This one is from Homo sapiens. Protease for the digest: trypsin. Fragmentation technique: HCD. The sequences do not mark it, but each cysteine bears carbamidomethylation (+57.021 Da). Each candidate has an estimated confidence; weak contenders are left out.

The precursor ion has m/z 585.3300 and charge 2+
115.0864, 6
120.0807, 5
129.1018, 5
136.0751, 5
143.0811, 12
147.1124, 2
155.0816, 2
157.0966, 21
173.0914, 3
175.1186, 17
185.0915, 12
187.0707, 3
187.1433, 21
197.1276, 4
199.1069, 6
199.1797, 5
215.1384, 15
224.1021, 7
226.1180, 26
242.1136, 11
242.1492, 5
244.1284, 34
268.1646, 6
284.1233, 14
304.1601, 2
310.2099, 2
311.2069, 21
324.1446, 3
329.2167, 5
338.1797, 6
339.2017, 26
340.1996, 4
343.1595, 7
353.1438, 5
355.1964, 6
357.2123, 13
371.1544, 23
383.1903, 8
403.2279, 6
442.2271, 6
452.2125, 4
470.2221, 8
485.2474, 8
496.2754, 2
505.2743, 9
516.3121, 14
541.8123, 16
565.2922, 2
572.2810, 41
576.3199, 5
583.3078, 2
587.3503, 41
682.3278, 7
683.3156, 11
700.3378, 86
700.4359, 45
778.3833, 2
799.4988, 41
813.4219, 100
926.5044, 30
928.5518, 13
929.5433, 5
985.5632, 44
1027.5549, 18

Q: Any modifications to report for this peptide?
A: Yes, this peptide has deamidation on Q10.

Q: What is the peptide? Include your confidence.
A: SPGEVLALVQ(+0.98)R 0.99

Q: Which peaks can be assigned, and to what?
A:
* 175.1186 = y1
* 304.1601 = y2
* 403.2279 = y3
* 516.3121 = y4
* 587.3503 = y5
* 700.4359 = y6
* 799.4988 = y7
* 928.5518 = y8
* 985.5632 = y9
* 541.8123 = y10^2
* 185.0915 = b2
* 242.1136 = b3
* 371.1544 = b4
* 470.2221 = b5
* 583.3078 = b6
* 224.1021 = b3-H2O
* 353.1438 = b4-H2O
* 452.2125 = b5-H2O
* 565.2922 = b6-H2O
* 157.0966 = a2
* 343.1595 = a4
* 442.2271 = a5
* 576.3199 = precursor-H2O^2
* 284.1233 = internal PGE
* 383.1903 = internal PGEV
* 496.2754 = internal PGEVL

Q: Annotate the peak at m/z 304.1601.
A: m/z 304.1601 is due to y2, that is, the last 2 residues (QR), charge 1+.

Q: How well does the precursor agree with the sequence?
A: The mass error is +0.2 ppm, as the calculated m/z is 585.3299.

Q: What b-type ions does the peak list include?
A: b2, b3, b4, b5 and b6.

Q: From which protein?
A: HAUS augmin-like complex subunit 5 (HAUS5, O94927), residues 417 to 427.